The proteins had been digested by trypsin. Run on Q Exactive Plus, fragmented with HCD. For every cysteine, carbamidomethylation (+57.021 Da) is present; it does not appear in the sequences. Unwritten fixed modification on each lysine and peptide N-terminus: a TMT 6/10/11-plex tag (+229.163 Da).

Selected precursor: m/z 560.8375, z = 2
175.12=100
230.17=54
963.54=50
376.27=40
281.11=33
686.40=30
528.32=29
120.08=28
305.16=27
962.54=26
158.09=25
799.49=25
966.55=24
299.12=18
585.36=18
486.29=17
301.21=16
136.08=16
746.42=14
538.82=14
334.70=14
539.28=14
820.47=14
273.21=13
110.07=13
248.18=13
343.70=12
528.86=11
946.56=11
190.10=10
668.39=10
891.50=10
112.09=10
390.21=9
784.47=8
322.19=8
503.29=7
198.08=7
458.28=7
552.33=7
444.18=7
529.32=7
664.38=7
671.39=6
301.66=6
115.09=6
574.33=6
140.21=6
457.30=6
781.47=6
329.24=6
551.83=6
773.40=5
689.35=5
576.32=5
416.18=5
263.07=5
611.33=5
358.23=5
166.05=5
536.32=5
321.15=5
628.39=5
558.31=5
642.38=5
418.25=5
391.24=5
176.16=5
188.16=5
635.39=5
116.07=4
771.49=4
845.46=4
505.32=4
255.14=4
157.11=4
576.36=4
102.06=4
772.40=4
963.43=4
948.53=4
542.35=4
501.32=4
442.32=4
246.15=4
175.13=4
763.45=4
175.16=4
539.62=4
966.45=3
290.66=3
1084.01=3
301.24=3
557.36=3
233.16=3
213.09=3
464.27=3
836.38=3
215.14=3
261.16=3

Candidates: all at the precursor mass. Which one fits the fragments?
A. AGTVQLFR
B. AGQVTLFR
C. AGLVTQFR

Option B, AGQVTLFR.

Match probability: 99%
Fragment ions: [(175.12, "y1"), (230.17, "whole tag"), (686.40, "b5"), (120.08, "Imm-F"), (305.16, "y2-NH3"), (158.09, "y1-NH3"), (799.49, "b6"), (585.36, "b4"), (486.29, "b3"), (301.21, "b1"), (746.42, "y6-NH3"), (820.47, "y7"), (273.21, "a1"), (946.56, "b7"), (668.39, "b5-H2O"), (112.09, "Imm-R-NH3"), (322.19, "y2"), (552.33, "p-NH3²⁺"), (781.47, "b6-H2O"), (551.83, "p-H2O²⁺"), (358.23, "b2"), (536.32, "y4"), (418.25, "y3-NH3"), (635.39, "y5"), (771.49, "a6"), (157.11, "y1-H2O"), (763.45, "y6"), (557.36, "a4")]